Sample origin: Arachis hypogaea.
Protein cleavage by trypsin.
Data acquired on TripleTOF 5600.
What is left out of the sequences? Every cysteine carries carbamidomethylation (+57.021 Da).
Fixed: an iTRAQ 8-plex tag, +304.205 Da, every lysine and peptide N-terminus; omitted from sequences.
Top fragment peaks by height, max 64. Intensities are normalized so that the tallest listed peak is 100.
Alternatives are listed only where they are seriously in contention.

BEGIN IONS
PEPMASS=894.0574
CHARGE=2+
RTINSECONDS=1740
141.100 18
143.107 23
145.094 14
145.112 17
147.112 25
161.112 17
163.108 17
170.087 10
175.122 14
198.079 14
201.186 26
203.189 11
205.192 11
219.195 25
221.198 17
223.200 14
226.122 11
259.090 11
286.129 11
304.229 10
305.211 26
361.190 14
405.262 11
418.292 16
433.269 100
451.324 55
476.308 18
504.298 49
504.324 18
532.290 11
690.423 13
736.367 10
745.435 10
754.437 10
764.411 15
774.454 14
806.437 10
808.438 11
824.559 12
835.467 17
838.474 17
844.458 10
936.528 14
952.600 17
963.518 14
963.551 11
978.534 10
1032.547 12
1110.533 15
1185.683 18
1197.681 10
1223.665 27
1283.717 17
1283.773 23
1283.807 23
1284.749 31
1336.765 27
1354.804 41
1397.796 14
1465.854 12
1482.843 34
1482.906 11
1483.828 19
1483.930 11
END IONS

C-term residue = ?
K = lysine.

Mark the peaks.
{"451.324": "y1", "824.559": "y4", "952.600": "y6", "1283.773": "y9", "1354.804": "y10", "433.269": "b1", "764.411": "b4", "835.467": "b5", "963.518": "b7", "1223.665": "b9", "1336.765": "b10", "476.308": "a2", "305.211": "whole tag"}

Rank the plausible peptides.
#1 QAPYAGAFLLK [firm]

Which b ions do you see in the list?
b1, b4, b5, b7, b9 and b10.

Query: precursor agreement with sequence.
The mass error is +22.4 ppm, as the calculated m/z is 894.0374.

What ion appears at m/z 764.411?
Peak m/z 764.411 -> b4: the first 4 residues (QAPY), charge 1+.